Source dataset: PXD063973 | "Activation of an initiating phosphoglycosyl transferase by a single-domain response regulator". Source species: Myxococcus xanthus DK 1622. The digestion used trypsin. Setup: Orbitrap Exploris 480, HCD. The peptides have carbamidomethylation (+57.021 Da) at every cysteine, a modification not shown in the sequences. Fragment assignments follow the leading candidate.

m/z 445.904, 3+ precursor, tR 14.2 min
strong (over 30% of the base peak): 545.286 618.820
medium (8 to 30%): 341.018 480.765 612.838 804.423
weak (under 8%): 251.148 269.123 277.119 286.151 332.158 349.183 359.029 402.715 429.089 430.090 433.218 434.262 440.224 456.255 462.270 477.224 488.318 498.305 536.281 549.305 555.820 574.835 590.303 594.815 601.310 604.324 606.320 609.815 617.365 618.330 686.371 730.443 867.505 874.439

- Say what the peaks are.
  349.18	y3+
462.27	y4+
549.31	y5+
606.32	y6+
804.42	y8+
402.72	y8++
480.77	y9++
545.29	y10++
618.82	y11++
874.44	b8+
332.16	y3-NH3+
536.28	y10-H2O++
609.82	y11-H2O++
277.12	FE internal
286.15	ER internal
433.22	FER internal

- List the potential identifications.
  VFERPTGSLSSR, 99%
Another precursor seems to contribute: INDKHIETIVR [z=3] - y4+ 488.32, y5+ 617.37, y6+ 730.44, y7+ 867.51